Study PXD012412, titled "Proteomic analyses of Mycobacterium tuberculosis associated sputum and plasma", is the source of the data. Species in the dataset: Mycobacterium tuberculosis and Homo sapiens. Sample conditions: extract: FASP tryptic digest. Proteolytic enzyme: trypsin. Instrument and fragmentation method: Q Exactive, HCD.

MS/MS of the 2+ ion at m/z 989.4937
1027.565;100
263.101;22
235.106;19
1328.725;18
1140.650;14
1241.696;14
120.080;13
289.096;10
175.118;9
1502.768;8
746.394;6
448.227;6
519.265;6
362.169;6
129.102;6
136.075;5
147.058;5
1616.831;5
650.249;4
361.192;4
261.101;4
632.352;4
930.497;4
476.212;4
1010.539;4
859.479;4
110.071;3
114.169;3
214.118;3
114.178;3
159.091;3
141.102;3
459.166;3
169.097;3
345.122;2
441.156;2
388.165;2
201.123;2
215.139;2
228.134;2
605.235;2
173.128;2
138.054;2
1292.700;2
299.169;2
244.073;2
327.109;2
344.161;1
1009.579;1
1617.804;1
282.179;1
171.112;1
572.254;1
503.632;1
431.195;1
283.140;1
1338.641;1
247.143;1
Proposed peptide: DFVNC[Propionamide]STLPALNLASWR 0.90
Modifications: propionamide on C5
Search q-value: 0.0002
Order not shown by the fragments: D1-F2
Peaks accounted for:
1027.565;100 y9
263.101;22 b2
235.106;19 a2
1328.725;18 y12
1140.650;14 y10
1241.696;14 y11
120.080;13 imm. F
289.096;10 internal-NC[Propionamide]
175.118;9 y1
1502.768;8 y13
746.394;6 y6
448.227;6 y3
519.265;6 y4
362.169;6 b3
129.102;6 ?
136.075;5 ?
147.058;5 ?
1616.831;5 y14
650.249;4 b5
361.192;4 y2
261.101;4 internal-NC[Propionamide]-CO
632.352;4 y5
930.497;4 y8
476.212;4 b4
1010.539;4 y9-NH3
859.479;4 y7
110.071;3 ?
114.169;3 ?
214.118;3 internal-VN
114.178;3 ?
159.091;3 imm. W
141.102;3 internal-PA-CO
459.166;3 ?
169.097;3 internal-PA
345.122;2 ?
441.156;2 ?
388.165;2 internal-VNC[Propionamide]
201.123;2 ?
215.139;2 internal-TL
228.134;2 internal-LN
605.235;2 ?
173.128;2 ?
138.054;2 ?
1292.700;2 ?
299.169;2 internal-ALN
244.073;2 ?
327.109;2 ?
344.161;1 b3-H2O
1009.579;1 ?
1617.804;1 b15
282.179;1 internal-LPA
171.112;1 ?
572.254;1 ?
503.632;1 ?
431.195;1 ?
283.140;1 ?
1338.641;1 ?
247.143;1 internal-FV